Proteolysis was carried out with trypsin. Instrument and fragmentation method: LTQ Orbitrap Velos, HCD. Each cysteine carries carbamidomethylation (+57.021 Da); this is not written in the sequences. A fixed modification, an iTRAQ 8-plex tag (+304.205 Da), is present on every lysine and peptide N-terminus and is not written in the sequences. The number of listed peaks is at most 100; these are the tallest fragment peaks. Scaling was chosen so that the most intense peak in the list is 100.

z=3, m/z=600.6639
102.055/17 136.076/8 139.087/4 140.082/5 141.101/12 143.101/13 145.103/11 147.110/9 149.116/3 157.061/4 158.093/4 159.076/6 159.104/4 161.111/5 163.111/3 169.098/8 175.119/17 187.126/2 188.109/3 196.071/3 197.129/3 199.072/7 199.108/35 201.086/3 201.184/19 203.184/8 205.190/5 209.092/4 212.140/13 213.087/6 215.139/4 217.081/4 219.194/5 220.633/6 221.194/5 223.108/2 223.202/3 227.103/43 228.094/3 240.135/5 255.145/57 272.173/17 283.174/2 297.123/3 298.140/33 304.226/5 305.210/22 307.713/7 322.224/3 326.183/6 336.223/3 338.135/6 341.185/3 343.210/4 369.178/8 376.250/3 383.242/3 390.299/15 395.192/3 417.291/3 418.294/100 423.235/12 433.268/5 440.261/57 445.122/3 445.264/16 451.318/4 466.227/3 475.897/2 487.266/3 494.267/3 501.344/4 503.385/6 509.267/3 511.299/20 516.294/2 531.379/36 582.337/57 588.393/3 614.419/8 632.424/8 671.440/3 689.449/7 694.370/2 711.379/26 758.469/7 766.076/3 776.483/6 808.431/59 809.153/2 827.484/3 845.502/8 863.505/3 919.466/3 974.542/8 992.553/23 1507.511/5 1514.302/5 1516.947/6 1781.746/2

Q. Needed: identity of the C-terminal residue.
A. R = arginine.

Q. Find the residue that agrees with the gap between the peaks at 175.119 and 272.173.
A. The gap equals 97.054 and corresponds to proline (P), which has a residue mass of 97.053.

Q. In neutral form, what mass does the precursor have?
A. First m/z − 1.00728, then × 3: 1798.970 Da.

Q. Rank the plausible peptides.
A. ILTGSSEPEAAPAPR (confidence 99%)

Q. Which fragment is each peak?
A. imm. E (102.055), internal AP-CO (141.101), y1-NH3 (158.093), internal TG (159.076), internal AP (169.098), y1 (175.119), internal LT-H2O (197.129), internal SE-H2O (199.072), internal EP-CO (199.108), internal EA (201.086), internal EP-H2O (209.092), internal LT (215.139), internal SE (217.081), y4²⁺ (220.633), internal EP (227.103), internal AAP (240.135), y2-NH3 (255.145), y2 (272.173), internal PEA (298.140), cleaved tag (305.210), y3-NH3 (326.183), y3 (343.210), internal PEAA (369.178), a1 (390.299), b1 (418.294), y4-NH3 (423.235), y4 (440.261), internal PEAAP (466.227), y5-NH3 (494.267), a2 (503.385), y5 (511.299), b2 (531.379), y6 (582.337), b3-H2O (614.419), b3 (632.424), b4-H2O (671.440), b4 (689.449), y7 (711.379), b5-H2O (758.469), b5 (776.483), y8 (808.431), b6-H2O (845.502), b6 (863.505), y9-H2O (919.466), b7-H2O (974.542), b7 (992.553)

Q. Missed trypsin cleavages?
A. No.

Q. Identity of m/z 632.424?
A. m/z 632.424: b3, the first 3 residues (ILT), charge 1+.